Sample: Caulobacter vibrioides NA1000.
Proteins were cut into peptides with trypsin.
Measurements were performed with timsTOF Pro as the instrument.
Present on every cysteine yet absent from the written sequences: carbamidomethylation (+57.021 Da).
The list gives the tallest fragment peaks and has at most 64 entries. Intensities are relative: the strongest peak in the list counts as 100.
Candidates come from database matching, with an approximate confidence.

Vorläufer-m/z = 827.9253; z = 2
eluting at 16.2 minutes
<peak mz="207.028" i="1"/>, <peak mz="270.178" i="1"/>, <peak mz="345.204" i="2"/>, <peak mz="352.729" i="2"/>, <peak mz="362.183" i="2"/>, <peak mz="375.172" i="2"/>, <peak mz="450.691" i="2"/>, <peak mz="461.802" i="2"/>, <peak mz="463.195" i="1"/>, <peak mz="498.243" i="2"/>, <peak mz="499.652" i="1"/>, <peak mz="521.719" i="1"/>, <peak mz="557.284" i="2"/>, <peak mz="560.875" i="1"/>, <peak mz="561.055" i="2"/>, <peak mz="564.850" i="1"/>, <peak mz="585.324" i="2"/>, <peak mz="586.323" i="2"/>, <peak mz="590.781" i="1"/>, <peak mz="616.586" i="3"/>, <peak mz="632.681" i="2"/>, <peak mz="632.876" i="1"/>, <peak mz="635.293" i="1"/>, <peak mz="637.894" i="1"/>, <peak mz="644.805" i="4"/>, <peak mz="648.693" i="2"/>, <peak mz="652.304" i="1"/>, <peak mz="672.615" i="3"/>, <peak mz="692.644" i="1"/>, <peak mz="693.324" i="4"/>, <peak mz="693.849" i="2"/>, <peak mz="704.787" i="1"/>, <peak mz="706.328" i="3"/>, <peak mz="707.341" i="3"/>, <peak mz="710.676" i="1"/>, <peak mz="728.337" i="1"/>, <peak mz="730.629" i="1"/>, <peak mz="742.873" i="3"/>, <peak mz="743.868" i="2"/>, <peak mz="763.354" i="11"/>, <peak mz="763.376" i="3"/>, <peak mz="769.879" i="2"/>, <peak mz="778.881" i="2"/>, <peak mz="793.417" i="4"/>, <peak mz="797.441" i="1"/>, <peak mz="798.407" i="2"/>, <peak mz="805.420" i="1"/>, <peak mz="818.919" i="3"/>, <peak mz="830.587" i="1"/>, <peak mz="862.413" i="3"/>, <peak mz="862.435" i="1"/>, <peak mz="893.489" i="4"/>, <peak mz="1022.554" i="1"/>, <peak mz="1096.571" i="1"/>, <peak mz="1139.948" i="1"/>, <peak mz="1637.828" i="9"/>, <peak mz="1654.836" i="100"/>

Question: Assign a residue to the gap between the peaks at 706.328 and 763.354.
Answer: Taking the difference yields 57.026, in agreement with glycine (G), residue mass 57.021.

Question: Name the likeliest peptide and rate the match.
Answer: VAVVTDAHVGAHHGER
Estimated confidence: very high, 99%

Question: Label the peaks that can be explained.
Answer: 270.178 is b3 | 498.243 is y4 | 585.324 is b6 | 635.293 is y5 | 693.324 is y13^2 | 706.328 is y6 | 742.873 is y14^2 | 763.354 is y7 | 769.879 is y15-17^2 | 793.417 is b8 | 818.919 is p-18^2 | 862.435 is y8 | 1654.836 is p

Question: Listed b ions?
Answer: b3, b6 and b8.

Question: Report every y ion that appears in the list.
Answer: y4, y5, y6, y7, y8, y13 and y14.

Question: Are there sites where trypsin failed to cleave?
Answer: No missed cleavages.